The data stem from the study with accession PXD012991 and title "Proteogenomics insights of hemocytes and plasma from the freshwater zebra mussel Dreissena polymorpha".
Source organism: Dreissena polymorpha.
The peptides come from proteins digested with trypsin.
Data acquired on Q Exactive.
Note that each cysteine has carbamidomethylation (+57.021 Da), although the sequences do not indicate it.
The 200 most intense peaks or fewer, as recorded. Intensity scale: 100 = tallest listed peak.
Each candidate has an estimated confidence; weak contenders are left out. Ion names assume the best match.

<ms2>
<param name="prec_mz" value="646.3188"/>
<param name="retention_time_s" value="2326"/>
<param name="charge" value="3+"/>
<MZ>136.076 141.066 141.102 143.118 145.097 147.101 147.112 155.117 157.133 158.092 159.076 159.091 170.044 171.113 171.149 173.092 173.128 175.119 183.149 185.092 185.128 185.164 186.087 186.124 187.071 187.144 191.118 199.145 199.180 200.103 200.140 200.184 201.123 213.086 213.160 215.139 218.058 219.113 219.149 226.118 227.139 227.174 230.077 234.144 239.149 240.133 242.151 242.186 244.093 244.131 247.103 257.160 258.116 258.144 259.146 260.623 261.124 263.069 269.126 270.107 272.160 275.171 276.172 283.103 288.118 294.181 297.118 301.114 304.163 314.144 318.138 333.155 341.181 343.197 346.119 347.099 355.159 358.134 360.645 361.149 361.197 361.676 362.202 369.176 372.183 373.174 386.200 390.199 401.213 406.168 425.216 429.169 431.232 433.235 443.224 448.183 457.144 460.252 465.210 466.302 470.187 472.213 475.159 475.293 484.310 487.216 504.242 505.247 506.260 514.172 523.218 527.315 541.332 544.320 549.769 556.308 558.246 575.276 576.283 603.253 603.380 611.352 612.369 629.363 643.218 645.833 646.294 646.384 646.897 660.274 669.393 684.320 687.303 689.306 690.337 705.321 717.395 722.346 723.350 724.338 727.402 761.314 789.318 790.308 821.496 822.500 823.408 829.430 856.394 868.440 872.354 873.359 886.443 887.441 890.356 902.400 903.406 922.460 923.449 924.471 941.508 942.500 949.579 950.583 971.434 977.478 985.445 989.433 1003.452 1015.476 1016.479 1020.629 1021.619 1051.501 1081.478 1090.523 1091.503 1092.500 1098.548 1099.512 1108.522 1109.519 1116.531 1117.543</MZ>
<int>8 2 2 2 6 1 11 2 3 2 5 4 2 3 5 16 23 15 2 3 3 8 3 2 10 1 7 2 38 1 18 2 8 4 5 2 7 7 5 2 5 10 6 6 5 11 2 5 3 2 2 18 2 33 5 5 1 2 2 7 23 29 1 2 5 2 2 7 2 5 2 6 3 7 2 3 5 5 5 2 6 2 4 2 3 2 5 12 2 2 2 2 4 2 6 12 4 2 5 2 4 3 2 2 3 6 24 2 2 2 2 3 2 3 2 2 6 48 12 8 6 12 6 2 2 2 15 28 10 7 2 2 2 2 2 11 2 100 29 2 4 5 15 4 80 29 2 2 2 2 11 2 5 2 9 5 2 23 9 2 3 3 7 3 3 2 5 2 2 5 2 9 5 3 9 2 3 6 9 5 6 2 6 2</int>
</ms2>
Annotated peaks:
- y1+, 147.112
- int. AN-CO, 158.092
- int. EG-CO, 159.076
- int. TV-CO, 173.128
- int. AN, 186.087
- int. EG, 187.071
- int. FA-CO, 191.118
- a2+, 199.180
- a2+ isotope, 200.184
- int. TV, 201.123
- int. GC, 218.058
- int. FA, 219.113
- b2+, 227.174
- int. ND, 230.077
- b4-NH3++, 234.144
- int. LK, 242.186
- int. DQ, 244.093
- y2-H2O+, 257.160
- y2-NH3+, 258.144
- y2-NH3+ isotope, 259.146
- int. GET-H2O, 270.107
- y2+, 275.171
- y2+ isotope, 276.172
- int. GET, 288.118
- int. AND, 301.114
- int. FAN, 333.155
- int. GAGC, 346.119
- int. CGE, 347.099
- int. NDQ, 358.134
- y6++, 361.676
- y3-H2O+, 372.183
- y3-NH3+, 373.174
- int. KEGA, 386.200
- y3+, 390.199
- int. ANDQ, 429.169
- int. FAND, 448.183
- b4-H2O+, 466.302
- b4+, 484.310
- y4-NH3+, 487.216
- y4+, 504.242
- y4+ isotope, 505.247
- b5+, 541.332
- b11-H2O++, 549.769
- y5-NH3+, 558.246
- y5+, 575.276
- y5+ isotope, 576.283
- b6+, 612.369
- b7+, 669.393
- y6-NH3+, 705.321
- y6+, 722.346
- y6+ isotope, 723.350
- b9-H2O+, 868.440
- b9+, 886.443
- b9+ isotope, 887.441
- y8+, 922.460
- b10+, 1015.476
- b10+ isotope, 1016.479
- y9+, 1051.501
- y10-H2O+, 1090.523
- y10-NH3+, 1091.503
- b11-NH3+, 1099.512
- y10+, 1108.522
- y10+ isotope, 1109.519
- b11+, 1116.531
- b11+ isotope, 1117.543
Best match: LLKEGAGCGETVFANDQK 0.99
Precursor mass error: -0.8 ppm
Matched intensity: 49%
Bond coverage: 15 of 17
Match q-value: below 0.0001
Source protein: Profilin (DPMN_138957, A0A9D4G4V5)
Location: 51-68